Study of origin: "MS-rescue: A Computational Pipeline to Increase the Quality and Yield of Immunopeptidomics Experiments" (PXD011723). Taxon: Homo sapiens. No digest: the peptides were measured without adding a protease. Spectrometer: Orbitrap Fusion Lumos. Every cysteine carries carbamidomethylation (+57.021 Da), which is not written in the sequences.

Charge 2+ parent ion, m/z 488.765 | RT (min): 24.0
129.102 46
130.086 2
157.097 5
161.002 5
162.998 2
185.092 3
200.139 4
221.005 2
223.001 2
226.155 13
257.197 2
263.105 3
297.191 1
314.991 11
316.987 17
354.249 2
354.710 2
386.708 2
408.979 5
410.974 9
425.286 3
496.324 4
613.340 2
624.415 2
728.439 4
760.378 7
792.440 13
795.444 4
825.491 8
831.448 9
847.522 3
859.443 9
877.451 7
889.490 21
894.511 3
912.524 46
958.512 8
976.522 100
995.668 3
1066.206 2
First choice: SPGSRKM(ox)VV, 90%
Formula: C40H73N13O13S; Monoisotopic mass: 975.5172 Da; Matched intensity: 47%; Bond coverage: 5 of 8; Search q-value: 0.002; Source protein: Nuclear protein AMMECR1 (AMMECR1, Q9Y4X0); Location: 118-126; Organism: Homo sapiens; Precursor neutral mass: 975.515 Da; Stretches of unproven order: G3-K6
Fragment matches: 157.097 -> a2+ | 185.092 -> b2+ | 613.340 -> b6+ | 728.439 -> y7-CH4SO+ | 760.378 -> b7+ | 792.440 -> y7+ | 795.444 -> b8-CH4SO+ | 825.491 -> y8-CH4SO+ | 831.448 -> a8+ | 859.443 -> b8+ | 889.490 -> y8+ | 976.522 -> parent+